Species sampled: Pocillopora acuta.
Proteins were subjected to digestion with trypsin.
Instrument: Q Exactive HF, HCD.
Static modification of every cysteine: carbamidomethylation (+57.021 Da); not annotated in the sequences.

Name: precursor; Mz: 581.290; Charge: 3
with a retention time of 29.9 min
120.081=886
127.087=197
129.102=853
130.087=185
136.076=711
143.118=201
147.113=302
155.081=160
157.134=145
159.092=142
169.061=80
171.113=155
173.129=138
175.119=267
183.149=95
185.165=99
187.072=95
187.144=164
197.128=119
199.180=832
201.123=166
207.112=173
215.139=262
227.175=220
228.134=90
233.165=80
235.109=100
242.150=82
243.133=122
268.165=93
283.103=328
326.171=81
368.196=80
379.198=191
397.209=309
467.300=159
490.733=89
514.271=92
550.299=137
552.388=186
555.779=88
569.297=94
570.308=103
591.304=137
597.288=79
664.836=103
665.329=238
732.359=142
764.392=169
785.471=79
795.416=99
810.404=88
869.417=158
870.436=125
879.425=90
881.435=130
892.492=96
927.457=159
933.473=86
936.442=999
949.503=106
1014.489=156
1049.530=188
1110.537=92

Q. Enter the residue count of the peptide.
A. The peptide has 15 residues.

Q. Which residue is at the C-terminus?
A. Lysine, written K.

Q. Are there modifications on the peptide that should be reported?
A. None.

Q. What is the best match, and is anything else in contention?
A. EGNLFAIQHYGTTYK
Match confidence: 0.99

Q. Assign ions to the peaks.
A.
120.081	imm F
129.102	y1-H2O
136.076	imm Y
283.103	b3-H2O
147.113	y1
130.087	y1-NH3
869.417	y7
732.359	y6
591.304	y10²⁺
664.836	y11²⁺
187.072	b2
569.297	y5
490.733	y8-NH3²⁺
555.779	y9²⁺
169.061	b2-H2O
Apparently also in the isolation window: LLGDVDFQGAK, charge 2, m/z 581.81; its peaks: b2 227.175, y5 550.299, y6 665.329, y7 764.392, y8 879.425, y9 936.442, y10 1049.530